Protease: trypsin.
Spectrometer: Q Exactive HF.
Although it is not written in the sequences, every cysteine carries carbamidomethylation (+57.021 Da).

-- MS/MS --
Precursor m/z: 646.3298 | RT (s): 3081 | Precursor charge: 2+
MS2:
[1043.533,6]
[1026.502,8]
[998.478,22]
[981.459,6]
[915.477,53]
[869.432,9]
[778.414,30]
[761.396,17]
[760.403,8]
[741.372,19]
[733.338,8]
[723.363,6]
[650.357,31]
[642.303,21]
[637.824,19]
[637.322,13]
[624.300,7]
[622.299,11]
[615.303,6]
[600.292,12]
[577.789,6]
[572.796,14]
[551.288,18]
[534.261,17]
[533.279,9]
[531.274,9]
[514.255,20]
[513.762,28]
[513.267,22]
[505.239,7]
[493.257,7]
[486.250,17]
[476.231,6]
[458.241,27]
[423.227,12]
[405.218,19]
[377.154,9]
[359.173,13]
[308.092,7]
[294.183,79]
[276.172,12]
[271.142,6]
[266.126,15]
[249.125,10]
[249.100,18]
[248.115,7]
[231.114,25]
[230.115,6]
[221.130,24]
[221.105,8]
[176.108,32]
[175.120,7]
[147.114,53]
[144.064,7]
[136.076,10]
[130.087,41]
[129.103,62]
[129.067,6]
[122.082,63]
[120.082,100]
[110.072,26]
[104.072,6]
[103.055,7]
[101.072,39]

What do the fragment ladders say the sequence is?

Converting the precursor at m/z 646.3298 (2+) to neutral mass gives 1290.645 Da.

In the y series, reading runs from the C-terminus and begins at water plus a proton (19.018):
y1 147.114: +128.096 = K
y2 294.183: +147.069 = F
y3 423.227: +129.044 = E
y4 551.288: +128.061 = Q
y5 650.357: +99.069 = V
y6 778.414: +128.057 = Q
y7 915.477: +137.063 = H
y8 1043.533: +128.056 = Q
Spacing between the final y ion and MH+: 248.12 = a gap that may be F + T (this step gives no order)

b series | from N-terminus | start H+ (1.007):
b2 249.125: +248.118 = a gap that may be F + T (this step gives no order)
b? 642.303: +393.178 = a gap, left open
b? 741.372: +99.069 = V
b? 869.432: +128.060 = Q
b? 998.478: +129.046 = E
Delta mass, final b ion to full peptide (MH+ minus water): 275.16 = a gap that may be F + K (this step gives no order)

Putting the steps together: <gap 248.118>QHQVQEFK. This is not a full sequence.

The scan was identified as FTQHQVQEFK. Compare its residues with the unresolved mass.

248.118 Da is FT, whose residues add up to 248.116.
Calculated mass 1290.636 Da; observed 1290.645 Da.

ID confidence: almost certain, 99%
Annotation:
- immonium F, 120.08
- y2, 294.18
- y1-H2O, 129.10
- y1, 147.11
- y7, 915.48
- y1-NH3, 130.09
- immonium Q, 101.07
- y5, 650.36
- y6, 778.41
- y8-NH3^2, 513.76
- y7^2, 458.24
- immonium H, 110.07
- b2-H2O, 231.11
- a2, 221.13
- y8-H2O^2, 513.27
- b8, 998.48
- b5, 642.30
- b6, 741.37
- precursor-H2O^2 iso1, 637.82
- y3-H2O, 405.22
- y4, 551.29
- y6-NH3, 761.40
- y4-NH3, 534.26
- int. QH, 266.13
- y9^2, 572.80
- b3-H2O, 359.17
- precursor-H2O^2, 637.32
- y2-H2O, 276.17
- y3, 423.23
- b2, 249.13
- y4-H2O, 533.28
- b7, 869.43
- y6-H2O, 760.40
- y8-NH3, 1026.50
- int. QHQV, 493.26
- y8, 1043.53
- b6-H2O, 723.36
- int. TQ, 230.12